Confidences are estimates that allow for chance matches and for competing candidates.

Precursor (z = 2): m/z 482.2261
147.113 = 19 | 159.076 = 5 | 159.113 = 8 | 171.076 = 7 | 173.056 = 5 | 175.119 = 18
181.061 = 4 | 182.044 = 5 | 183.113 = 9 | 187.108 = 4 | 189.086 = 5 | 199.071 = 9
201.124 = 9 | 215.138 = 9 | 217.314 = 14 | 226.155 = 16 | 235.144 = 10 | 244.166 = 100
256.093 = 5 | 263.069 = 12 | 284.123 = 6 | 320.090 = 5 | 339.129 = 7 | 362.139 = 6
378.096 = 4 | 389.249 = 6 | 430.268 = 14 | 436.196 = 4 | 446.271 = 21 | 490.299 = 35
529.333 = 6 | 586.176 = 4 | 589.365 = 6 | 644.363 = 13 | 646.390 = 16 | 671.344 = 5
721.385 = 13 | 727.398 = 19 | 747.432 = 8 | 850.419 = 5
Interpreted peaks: 147.113 (y1 +K), 244.166 (y2 +P), 430.268 (y4 +SV), 529.333 (y5 +V), 644.363 (y6 +D), 173.056 (b2 +GD), 320.090 (b3 +M[+15.9949]), 226.155 (y2-H2O), 727.398 (y7-CH4SO), 256.093 (b3-CH4SO), 362.139 (int. M[+15.9949]DV), 378.096 (int. DM[+15.9949]D)
Ranked matches:
- GDM[+15.9949]DVSVPK | confident, 99%
Calculated mass: 962.4379 Da | Bonds covered: 6 of 8 | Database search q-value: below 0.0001 | Protein match: Neuroblast differentiation-associated protein AHNAK (AHNAK, Q09666) | Organism: Homo sapiens | Order not fixed by the main ion series: G1-D2, S6-V7

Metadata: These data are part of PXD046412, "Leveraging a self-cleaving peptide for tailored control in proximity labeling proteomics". The specimen is from Homo sapiens. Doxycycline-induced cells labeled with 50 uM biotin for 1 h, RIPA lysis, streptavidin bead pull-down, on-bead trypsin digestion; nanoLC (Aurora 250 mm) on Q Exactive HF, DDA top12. Proteolytic enzyme: trypsin. The mass spectrometer was Q Exactive HF. Fragment m/z values are singly charged equivalents where a charge could be assigned, and as recorded otherwise.